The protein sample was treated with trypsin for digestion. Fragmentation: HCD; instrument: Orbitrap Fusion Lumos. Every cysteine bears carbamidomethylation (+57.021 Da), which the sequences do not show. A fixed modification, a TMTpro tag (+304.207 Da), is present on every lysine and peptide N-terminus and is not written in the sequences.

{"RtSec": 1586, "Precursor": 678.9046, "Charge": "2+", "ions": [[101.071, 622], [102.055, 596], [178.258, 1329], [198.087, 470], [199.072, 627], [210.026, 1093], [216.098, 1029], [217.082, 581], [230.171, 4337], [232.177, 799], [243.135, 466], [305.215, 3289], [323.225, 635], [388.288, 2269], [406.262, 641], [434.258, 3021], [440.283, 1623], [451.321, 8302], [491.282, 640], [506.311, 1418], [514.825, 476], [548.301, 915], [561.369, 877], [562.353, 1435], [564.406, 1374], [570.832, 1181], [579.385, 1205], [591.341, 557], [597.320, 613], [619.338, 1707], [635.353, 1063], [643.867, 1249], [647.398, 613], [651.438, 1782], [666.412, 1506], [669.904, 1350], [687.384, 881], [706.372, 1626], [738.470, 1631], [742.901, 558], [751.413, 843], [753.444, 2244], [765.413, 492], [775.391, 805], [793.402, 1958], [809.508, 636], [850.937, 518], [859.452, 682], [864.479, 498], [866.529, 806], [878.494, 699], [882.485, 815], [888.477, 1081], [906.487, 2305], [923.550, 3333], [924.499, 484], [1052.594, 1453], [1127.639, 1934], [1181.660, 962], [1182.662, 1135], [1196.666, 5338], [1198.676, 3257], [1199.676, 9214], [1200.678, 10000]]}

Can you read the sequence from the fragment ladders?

Precursor: m/z 678.9046; charge: 2+; neutral mass: 1355.795 Da.

We read the y series from the C-terminus, starting from water plus a proton (19.018):
y1 451.321: +432.303 = K(+304.21)
y2 564.406: +113.085 = L/I
y3 651.438: +87.032 = S
y4 738.470: +87.032 = S
y5 809.508: +71.038 = A
y6 866.529: +57.021 = G
y7 923.550: +57.021 = G
The last y ion falls 433.25 short of MH+, which corresponds to E with the terminal +304.21

Reading from the N-terminal end, the b series starts at a proton (1.007):
b1 434.258: +433.251 = E with the terminal +304.21
b2 491.282: +57.024 = G
b3 548.301: +57.019 = G
b4 619.338: +71.037 = A
b5 706.372: +87.034 = S
b6 793.402: +87.030 = S
b7 906.487: +113.085 = L/I
Remaining mass between the last b ion and MH+ - H2O: 432.30 = K(+304.21)

The peptide that matches is EGGASSLK, with a calculated mass of 1355.791 Da. The mass differences alone cannot distinguish L from I.

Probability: 99%
Fragment assignments:
- 451.321: y1
- 564.406: y2
- 651.438: y3
- 738.470: y4
- 809.508: y5
- 866.529: y6
- 923.550: y7
- 434.258: b1
- 491.282: b2
- 548.301: b3
- 619.338: b4
- 706.372: b5
- 793.402: b6
- 906.487: b7
- 775.391: b6-H2O
- 888.477: b7-H2O
- 406.262: a1
- 591.341: a4
- 765.413: a6
- 878.494: a7
- 669.904: precursor-H2O++
- 198.087: int. GAS-H2O
- 216.098: int. GAS
- 102.055: imm E
- 305.215: intact tag